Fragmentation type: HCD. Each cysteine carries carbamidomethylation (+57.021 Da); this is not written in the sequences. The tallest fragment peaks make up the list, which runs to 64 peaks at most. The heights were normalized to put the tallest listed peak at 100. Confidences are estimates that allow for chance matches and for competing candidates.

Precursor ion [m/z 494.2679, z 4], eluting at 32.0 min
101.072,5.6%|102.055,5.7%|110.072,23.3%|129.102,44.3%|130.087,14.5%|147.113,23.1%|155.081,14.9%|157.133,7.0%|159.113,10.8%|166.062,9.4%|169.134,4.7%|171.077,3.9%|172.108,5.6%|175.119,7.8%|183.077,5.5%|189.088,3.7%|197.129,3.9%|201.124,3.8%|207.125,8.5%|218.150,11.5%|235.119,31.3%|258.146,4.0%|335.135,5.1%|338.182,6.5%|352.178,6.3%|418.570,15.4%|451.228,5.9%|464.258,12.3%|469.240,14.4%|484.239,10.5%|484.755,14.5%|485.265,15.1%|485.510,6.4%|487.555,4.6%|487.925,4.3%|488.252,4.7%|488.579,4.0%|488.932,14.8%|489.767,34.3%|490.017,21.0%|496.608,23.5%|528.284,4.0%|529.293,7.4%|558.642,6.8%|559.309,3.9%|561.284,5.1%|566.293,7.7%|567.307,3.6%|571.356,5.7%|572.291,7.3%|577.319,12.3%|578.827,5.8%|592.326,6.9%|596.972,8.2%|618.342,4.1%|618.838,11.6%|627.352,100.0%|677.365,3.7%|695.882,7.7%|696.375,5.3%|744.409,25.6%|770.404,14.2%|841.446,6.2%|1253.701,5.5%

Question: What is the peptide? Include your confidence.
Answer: QATSVPHPVSRPLNNTQK [0.99]

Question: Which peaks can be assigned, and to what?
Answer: 147.11 y1, 529.29 y9^2+, 578.83 y10^2+, 1253.70 y11, 627.35 y11^2+, 418.57 y11^3+, 695.88 y12^2+, 464.26 y12^3+, 744.41 y13^2+, 496.61 y13^3+, 558.64 y15^3+, 592.33 y16^3+, 567.31 b16^3+, 129.10 y1-H2O, 130.09 y1-NH3, 258.15 y2-NH3, 618.34 y11-H2O^2+, 618.84 y11-NH3^2+, 183.08 b2-NH3, 469.24 b5-H2O, 566.29 b6-H2O, 352.18 b7-H2O^2+, 677.37 b13-NH3^2+, 841.45 b16-H2O^2+, 101.07 a1, 172.11 a2, 489.77 precursor-H2O^4+, 490.02 precursor-NH3^4+, 169.13 internal VP-CO, 171.08 internal TS-H2O, 189.09 internal TS, 197.13 internal VP, 207.13 internal PH-CO, 235.12 internal PH, 110.07 H immonium

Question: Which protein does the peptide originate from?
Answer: Aurora kinase A (AURKA, O14965), residues 80 to 97.

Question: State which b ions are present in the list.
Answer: b16.

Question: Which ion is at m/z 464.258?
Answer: m/z 464.258 = y12^3+; the last 12 residues (HPVSRPLNNTQK), charge 3+.